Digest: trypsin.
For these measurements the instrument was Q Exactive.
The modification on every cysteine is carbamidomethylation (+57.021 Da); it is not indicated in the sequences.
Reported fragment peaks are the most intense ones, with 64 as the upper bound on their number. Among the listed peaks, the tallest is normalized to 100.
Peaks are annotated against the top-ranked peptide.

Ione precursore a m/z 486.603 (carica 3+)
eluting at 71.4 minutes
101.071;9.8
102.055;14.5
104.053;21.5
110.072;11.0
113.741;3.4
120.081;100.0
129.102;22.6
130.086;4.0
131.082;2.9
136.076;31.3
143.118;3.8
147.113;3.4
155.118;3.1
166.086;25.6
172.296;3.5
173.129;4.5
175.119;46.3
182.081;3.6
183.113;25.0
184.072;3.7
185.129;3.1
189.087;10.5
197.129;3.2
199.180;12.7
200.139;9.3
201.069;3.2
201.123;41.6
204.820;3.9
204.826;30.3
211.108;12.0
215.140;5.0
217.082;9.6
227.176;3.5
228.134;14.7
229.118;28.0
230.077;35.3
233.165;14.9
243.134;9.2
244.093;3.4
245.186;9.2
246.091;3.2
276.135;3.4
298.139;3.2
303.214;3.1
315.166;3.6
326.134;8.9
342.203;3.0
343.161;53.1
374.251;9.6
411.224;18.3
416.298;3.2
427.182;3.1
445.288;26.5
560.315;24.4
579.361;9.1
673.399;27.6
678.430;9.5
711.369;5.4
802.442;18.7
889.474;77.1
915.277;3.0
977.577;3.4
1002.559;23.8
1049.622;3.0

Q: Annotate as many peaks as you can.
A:
175.119 → y1
303.214 → y2
374.251 → y3
445.288 → y4
560.315 → y5
673.399 → y6
802.442 → y7
889.474 → y8
1002.559 → y9
228.134 → b2
343.161 → b3
211.108 → b2-NH3
326.134 → b3-NH3
200.139 → a2
315.166 → a3
342.203 → int. DLL
102.055 → imm. E

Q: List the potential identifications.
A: INDLLSELDAAKR
Conf.: 0.99